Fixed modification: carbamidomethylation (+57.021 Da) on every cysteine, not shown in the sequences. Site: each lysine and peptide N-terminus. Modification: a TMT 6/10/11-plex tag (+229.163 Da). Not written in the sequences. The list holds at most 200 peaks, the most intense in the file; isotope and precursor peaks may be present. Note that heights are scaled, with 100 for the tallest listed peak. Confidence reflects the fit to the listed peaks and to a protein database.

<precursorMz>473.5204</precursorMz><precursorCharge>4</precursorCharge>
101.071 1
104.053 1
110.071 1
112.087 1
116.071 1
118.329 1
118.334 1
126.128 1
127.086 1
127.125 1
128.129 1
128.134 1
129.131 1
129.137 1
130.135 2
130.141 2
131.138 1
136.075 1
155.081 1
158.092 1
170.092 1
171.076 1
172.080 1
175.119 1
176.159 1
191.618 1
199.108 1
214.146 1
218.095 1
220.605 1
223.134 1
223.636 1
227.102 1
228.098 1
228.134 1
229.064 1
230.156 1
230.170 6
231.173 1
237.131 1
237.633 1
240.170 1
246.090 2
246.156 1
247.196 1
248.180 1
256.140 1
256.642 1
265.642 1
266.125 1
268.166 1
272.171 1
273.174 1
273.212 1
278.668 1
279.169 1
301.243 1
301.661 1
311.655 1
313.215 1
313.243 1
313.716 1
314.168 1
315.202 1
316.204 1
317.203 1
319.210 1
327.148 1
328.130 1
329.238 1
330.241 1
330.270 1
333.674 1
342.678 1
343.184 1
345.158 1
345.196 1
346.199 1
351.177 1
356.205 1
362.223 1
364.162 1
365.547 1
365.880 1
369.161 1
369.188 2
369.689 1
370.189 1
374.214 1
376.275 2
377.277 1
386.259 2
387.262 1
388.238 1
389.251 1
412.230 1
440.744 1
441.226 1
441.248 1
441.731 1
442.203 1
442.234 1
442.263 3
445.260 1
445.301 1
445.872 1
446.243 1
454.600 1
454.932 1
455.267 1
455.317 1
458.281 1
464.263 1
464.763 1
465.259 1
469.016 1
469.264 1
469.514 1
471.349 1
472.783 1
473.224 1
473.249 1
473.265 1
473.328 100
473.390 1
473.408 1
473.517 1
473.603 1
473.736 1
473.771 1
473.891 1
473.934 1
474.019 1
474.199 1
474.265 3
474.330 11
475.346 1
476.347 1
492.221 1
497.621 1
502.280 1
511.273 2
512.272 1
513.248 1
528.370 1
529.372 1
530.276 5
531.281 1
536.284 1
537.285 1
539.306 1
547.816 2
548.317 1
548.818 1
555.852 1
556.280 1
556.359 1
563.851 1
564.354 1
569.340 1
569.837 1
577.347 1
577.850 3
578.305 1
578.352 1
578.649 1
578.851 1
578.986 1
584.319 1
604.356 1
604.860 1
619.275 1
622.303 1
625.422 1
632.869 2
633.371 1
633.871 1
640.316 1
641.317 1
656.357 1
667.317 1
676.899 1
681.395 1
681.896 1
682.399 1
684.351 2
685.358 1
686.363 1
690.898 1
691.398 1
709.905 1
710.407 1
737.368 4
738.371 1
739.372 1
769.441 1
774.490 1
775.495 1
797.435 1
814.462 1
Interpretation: DQGPGIKPEHQAR
Certainty: very strong, 99%
PTMs: only the fixed ones; Mass error: +2.5 ppm; Explained intensity: 30%; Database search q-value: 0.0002; Residues the ladder does not order: none
Ion assignments: Imm-Q at 101.071, Imm-H at 110.071, Imm-R-NH3 at 112.087, tag reporter at 126.128, int. GP-CO at 127.086, tag reporter at 127.125, tag reporter at 128.129, tag reporter at 128.134, tag reporter at 129.131, tag reporter at 129.137, tag reporter at 130.135, tag reporter at 130.141, tag reporter at 131.138, int. GP at 155.081, y1-NH3 at 158.092, y1 at 175.119, int. PE-CO at 199.108, int. PE at 227.102, whole tag at 230.170, whole tag isotope at 231.173, y2 at 246.156, y4++ at 256.140, y4++ isotope at 256.642, int. HQ at 266.125, int. PGI at 268.166, y5-H2O++ at 311.655, a1 at 317.203, b1 at 345.196, b1 isotope at 346.199, y3-H2O at 356.205, int. PEH at 364.162, y7+++ at 365.547, y7+++ isotope at 365.880, y6++ at 369.188, y6++ isotope at 369.689, y6++ 2nd isotope at 370.189, y3 at 374.214, a2 at 445.260, y10+++ at 454.600, y10+++ isotope at 454.932, y10+++ 2nd isotope at 455.267, int. KP at 455.317, precursor-H2O++++ at 469.016, precursor-NH3++++ at 469.264, precursor-NH3++++ isotope at 469.514, int. IK at 471.349, precursor++++ at 473.517, precursor++++ isotope at 473.771, precursor++++ 2nd isotope at 474.019, int. PEHQ at 492.221, a3 at 502.280, y4 at 511.273, y4 isotope at 512.272, b3-NH3 at 513.248, int. GIK at 528.370, int. GIK isotope at 529.372, b3 at 530.276, b3 isotope at 531.281, y7-NH3++ at 539.306, y7++ at 547.816, y7++ isotope at 548.317, y7++ 2nd isotope at 548.818, b7-NH3++ at 569.340, b7-NH3++ isotope at 569.837, b7++ at 577.850, b7++ isotope at 578.352, b7++ 2nd isotope at 578.851, y8++ at 604.356, y8++ isotope at 604.860, y5-H2O at 622.303, int. PGIK at 625.422, y9++ at 632.869, y9++ isotope at 633.371, y9++ 2nd isotope at 633.871, y5 at 640.316, y5 isotope at 641.317, a5 at 656.357, b5-NH3 at 667.317, y10++ at 681.395, y10++ isotope at 681.896, y10++ 2nd isotope at 682.399, b5 at 684.351, b5 isotope at 685.358, b5 2nd isotope at 686.363, b9++ at 690.898, b9++ isotope at 691.398, y11++ at 709.905, y11++ isotope at 710.407, y6 at 737.368, y6 isotope at 738.371, y6 2nd isotope at 739.372, a6 at 769.441, b6 at 797.435

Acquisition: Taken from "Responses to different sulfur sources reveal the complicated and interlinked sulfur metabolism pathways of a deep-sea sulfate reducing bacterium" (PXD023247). In terms of species, the sample is from Oceanidesulfovibrio marinus. The proteins were cleaved with trypsin. MS/MS on Q Exactive Plus, fragmentation by HCD.